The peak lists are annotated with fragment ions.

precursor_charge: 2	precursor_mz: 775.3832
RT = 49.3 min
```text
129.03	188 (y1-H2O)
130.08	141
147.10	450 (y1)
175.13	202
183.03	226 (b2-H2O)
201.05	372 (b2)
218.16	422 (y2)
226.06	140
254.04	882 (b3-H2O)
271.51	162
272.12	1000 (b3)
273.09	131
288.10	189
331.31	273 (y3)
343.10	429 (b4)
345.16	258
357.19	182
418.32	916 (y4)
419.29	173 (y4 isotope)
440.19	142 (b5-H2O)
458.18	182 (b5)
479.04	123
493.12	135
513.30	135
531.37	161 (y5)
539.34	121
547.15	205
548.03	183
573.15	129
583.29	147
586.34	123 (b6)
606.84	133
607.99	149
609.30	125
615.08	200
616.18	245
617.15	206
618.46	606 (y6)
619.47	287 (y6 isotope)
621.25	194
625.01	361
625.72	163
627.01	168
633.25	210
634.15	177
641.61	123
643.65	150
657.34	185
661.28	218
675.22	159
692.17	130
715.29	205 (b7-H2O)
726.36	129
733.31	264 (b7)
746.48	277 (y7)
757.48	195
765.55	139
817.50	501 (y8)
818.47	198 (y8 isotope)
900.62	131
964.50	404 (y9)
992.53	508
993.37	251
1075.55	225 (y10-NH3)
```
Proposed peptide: (ac)-ASAADQM(ox)AQSISLAK
Confidence: near certain, 99%
Elemental formula: C63H108N18O25S; Theoretical neutral mass: 1548.7454 Da; Precursor mass error: +4.2 ppm; Bond coverage: 13 of 14

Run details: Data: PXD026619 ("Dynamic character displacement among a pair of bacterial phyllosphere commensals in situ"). The study covers Rhizobium sp. Leaf68 and Sphingomonas sp. Leaf257. The proteins were cleaved with trypsin. Fragment spectra were generated by HCD and measured on Orbitrap Fusion. MS2 resolution: low (0.5 m/z tolerance).